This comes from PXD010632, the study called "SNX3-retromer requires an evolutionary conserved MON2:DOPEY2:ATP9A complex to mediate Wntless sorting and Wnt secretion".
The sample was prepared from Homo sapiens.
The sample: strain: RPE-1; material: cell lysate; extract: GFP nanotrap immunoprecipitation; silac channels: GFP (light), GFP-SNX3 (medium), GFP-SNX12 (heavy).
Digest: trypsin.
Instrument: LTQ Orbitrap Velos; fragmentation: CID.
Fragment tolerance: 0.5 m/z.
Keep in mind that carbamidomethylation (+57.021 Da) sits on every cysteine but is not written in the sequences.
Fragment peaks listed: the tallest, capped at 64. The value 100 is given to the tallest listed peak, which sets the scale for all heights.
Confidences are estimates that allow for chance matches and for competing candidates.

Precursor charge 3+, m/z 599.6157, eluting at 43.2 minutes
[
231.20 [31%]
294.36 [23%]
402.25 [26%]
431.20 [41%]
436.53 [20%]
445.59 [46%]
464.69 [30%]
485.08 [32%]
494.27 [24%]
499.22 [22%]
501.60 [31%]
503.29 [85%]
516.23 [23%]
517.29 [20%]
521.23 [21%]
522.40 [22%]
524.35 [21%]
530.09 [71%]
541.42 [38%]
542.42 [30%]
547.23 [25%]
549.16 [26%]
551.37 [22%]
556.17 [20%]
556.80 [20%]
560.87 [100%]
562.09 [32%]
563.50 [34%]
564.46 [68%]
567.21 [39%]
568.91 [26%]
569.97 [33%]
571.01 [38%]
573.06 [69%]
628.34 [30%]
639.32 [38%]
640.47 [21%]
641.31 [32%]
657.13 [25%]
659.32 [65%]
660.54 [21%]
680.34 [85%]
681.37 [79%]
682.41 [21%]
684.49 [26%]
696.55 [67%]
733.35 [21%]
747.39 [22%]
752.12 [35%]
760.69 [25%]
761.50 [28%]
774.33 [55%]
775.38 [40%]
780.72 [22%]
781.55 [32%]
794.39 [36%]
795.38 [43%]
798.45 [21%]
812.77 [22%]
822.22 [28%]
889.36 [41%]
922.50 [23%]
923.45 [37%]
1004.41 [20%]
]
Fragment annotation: y3 at 431.20; y7²⁺ or b7-H2O²⁺ at 445.59; y11³⁺ at 464.69; y13³⁺ at 556.80; b9²⁺ at 569.97; y9²⁺ at 571.01; y10²⁺ at 628.34; b5 at 657.13; y5 at 659.32; y11²⁺ at 696.55; y12²⁺ at 760.69; y6 at 774.33; b13-H2O²⁺ at 812.77; y7 at 889.36; y8 at 1004.41
Proposed peptide: EFEK[Label:13C(6)15N(2)]DK[Label:13C(6)15N(2)]DDDEVFEK[Label:13C(6)15N(2)] (firm, 99%)
Mods: a heavy SILAC label on K4, a heavy SILAC label on K6 and a heavy SILAC label on K14
Elemental formula: C59[13C]18H113N11[15N]6O31
Precursor error: +2.1 ppm
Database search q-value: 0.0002
Observed mass: 1795.825 Da
Residues whose order the peaks leave open: E10-V11, F12-K14